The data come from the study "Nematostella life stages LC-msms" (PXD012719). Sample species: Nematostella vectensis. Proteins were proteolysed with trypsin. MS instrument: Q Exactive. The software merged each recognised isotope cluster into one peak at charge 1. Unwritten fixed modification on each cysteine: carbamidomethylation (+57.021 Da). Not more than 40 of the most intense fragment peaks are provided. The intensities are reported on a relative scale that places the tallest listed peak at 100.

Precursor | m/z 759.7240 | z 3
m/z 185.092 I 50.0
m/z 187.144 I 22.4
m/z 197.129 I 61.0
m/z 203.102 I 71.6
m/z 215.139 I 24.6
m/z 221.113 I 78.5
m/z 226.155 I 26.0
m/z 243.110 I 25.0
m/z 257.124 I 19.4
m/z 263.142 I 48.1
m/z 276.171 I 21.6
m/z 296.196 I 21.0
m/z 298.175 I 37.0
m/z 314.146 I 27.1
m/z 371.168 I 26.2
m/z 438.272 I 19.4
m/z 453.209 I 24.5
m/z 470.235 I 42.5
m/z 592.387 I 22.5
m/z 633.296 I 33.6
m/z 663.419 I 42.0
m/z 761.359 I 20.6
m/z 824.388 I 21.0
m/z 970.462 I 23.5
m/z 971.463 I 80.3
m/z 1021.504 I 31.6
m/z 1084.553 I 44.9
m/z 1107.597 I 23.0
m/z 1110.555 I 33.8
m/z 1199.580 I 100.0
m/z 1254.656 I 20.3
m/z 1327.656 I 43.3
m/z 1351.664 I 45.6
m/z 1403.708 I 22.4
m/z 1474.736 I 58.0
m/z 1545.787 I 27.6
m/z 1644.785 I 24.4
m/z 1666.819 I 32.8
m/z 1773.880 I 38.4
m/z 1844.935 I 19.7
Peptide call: GGQQVYQFLEDSPKPVVAAIM
Est. probability: 90%
Not ruled out: none found
Mods: none
Calculated mass: 2276.1511 Da
Intensity explained: 27%
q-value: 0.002
Precursor neutral mass: 2276.150 Da
Specificity: one end was not made by the enzyme
Fragment matches:
m/z 185.092 I 50.0 <?>
m/z 187.144 I 22.4 <?>
m/z 197.129 I 61.0 <?>
m/z 203.102 I 71.6 <?>
m/z 215.139 I 24.6 <?>
m/z 221.113 I 78.5 <?>
m/z 226.155 I 26.0 <?>
m/z 243.110 I 25.0 <b3>
m/z 257.124 I 19.4 <?>
m/z 263.142 I 48.1 <y2>
m/z 276.171 I 21.6 <?>
m/z 296.196 I 21.0 <internal-PVV>
m/z 298.175 I 37.0 <?>
m/z 314.146 I 27.1 <internal-GQQ>
m/z 371.168 I 26.2 <b4>
m/z 438.272 I 19.4 <internal-PVVAA>
m/z 453.209 I 24.5 <b5-NH3>
m/z 470.235 I 42.5 <b5>
m/z 592.387 I 22.5 <?>
m/z 633.296 I 33.6 <b6>
m/z 663.419 I 42.0 <?>
m/z 761.359 I 20.6 <b7>
m/z 824.388 I 21.0 <?>
m/z 970.462 I 23.5 <?>
m/z 971.463 I 80.3 <?>
m/z 1021.504 I 31.6 <b9>
m/z 1084.553 I 44.9 <?>
m/z 1107.597 I 23.0 <?>
m/z 1110.555 I 33.8 <y20++>
m/z 1199.580 I 100.0 <?>
m/z 1254.656 I 20.3 <?>
m/z 1327.656 I 43.3 <?>
m/z 1351.664 I 45.6 <?>
m/z 1403.708 I 22.4 <?>
m/z 1474.736 I 58.0 <?>
m/z 1545.787 I 27.6 <?>
m/z 1644.785 I 24.4 <?>
m/z 1666.819 I 32.8 <?>
m/z 1773.880 I 38.4 <b16>
m/z 1844.935 I 19.7 <?>